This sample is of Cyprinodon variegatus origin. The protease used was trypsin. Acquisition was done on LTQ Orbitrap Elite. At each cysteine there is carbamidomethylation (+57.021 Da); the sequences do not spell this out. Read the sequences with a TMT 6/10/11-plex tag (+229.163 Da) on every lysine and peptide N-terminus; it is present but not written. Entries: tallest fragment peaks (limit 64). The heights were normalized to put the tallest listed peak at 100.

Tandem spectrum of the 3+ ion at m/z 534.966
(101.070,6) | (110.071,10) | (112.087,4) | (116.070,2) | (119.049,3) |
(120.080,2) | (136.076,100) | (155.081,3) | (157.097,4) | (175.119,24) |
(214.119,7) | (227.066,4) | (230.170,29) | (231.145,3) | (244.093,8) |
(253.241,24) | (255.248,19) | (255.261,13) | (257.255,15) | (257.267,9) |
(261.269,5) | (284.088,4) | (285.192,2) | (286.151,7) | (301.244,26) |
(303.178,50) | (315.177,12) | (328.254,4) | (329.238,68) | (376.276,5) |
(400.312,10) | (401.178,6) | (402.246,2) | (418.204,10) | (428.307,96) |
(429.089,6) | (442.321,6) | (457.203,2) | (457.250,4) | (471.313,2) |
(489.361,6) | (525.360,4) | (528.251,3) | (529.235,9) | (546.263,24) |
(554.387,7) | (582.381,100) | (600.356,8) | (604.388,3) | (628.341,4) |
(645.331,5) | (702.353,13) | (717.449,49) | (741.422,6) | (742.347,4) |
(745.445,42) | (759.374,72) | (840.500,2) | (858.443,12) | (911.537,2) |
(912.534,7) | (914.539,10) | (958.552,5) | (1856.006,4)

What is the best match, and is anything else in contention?
1) VVPGYVGGVQDGAR (almost certain)

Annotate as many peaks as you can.
mz,ion
101.07,immonium Q
112.09,immonium R-NH3
136.08,immonium Y
155.08,int. PG
157.10,int. VG
175.12,y1
214.12,int. VGG
230.17,cleaved tag
244.09,int. QD
286.15,y3-NH3
301.24,a1
303.18,y3
329.24,b1
400.31,a2
401.18,y4-NH3
418.20,y4
428.31,b2
525.36,b3
528.25,y5-H2O
529.24,y5-NH3
546.26,y5
554.39,a4
582.38,b4
645.33,y6
702.35,y7
717.45,a5
742.35,y8-NH3
745.45,b5
759.37,y8
858.44,y9
958.55,b8